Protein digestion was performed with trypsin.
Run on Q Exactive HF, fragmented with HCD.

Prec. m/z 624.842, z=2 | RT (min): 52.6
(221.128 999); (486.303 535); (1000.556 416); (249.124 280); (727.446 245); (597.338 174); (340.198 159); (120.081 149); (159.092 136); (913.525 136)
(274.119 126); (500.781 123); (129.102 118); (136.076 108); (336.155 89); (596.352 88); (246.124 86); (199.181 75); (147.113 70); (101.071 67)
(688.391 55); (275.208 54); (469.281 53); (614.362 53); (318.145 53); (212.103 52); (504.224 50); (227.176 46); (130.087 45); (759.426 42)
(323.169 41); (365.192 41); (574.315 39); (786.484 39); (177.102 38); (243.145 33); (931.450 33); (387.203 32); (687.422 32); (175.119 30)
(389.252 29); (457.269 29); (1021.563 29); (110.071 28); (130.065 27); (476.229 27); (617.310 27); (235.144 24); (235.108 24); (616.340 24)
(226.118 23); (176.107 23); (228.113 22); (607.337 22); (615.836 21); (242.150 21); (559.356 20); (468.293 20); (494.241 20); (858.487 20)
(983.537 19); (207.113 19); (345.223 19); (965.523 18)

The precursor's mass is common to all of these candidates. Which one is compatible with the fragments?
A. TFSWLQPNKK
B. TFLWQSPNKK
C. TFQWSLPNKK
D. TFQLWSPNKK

Choose A, TFSWLQPNKK. b and y ions matched: 13 for A, 8 for B, 8 for C and 9 for D.

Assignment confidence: 0.99
What each peak is:
mz,ion
101.071,immonium Q
120.081,immonium F
129.102,y_1-H2O
130.087,y_1-NH3
147.113,y_1
159.092,immonium W
207.113,FS-CO internal
212.103,PN internal
221.128,a_2
226.118,QP internal
235.108,FS internal
242.150,LQ internal
243.145,NK internal
246.124,SW-CO internal
249.124,b_2
274.119,SW internal
275.208,y_2
318.145,b_3-H2O
336.155,b_3
340.198,PNK internal
387.203,SWL internal
389.252,y_3
457.269,y_7(2+)
468.293,y_4-H2O
469.281,y_4-NH3
486.303,y_4
500.781,y_8(2+)
504.224,b_4-H2O
574.315,y_9(2+)
597.338,y_5-NH3
614.362,y_5
615.836,p-H2O(2+)
616.340,p-H2O(2+) M+1
617.310,b_5-H2O
727.446,y_6
913.525,y_7
983.537,y_8-NH3
1000.556,y_8